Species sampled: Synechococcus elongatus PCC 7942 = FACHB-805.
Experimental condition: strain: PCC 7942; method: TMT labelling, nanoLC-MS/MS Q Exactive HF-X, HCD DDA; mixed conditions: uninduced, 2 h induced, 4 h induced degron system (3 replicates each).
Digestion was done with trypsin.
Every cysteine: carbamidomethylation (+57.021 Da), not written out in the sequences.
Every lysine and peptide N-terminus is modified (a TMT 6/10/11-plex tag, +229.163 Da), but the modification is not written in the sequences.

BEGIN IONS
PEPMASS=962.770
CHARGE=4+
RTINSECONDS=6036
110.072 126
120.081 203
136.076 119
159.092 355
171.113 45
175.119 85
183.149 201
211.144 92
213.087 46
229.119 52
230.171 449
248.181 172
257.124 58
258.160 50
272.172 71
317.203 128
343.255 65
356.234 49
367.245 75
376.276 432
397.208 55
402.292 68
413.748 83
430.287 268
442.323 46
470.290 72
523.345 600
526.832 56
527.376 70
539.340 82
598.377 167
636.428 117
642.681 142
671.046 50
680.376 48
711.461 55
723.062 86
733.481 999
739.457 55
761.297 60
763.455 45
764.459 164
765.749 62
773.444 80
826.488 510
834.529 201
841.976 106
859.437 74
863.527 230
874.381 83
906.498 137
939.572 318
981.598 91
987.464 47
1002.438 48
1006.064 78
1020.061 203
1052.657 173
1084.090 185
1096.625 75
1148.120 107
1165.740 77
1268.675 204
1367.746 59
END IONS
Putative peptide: SLPALDLILGGHEHENIQQWVGDDFTPIFK
Probability: 0.99
Modified residues: only the fixed ones
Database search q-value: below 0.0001
Precursor neutral mass: 3847.051 Da
Annotated peaks:
imm H: 110.07
imm F: 120.08
imm W: 159.09
internal LG: 171.11
internal LP-CO: 183.15
internal LP: 211.14
internal LD: 229.12
whole tag: 230.17
internal QQ: 257.12
b1: 317.20
y4 2+: 367.25
y1: 376.28
internal PALD: 397.21
a2: 402.29
b2: 430.29
y2: 523.35
b4: 598.38
y3: 636.43
b16 3+: 642.68
b17 3+: 680.38
b5: 711.46
b18 3+: 723.06
y4: 733.48
b19 3+: 765.75
b13 2+: 773.44
b6: 826.49
y5: 834.53
b14 2+: 841.98
b15 2+: 906.50
b7: 939.57
y6: 981.60
b17 2+: 1020.06
b8: 1052.66
b18 2+: 1084.09
y7: 1096.63
b19 2+: 1148.12
b9: 1165.74
y9: 1268.68
y10: 1367.75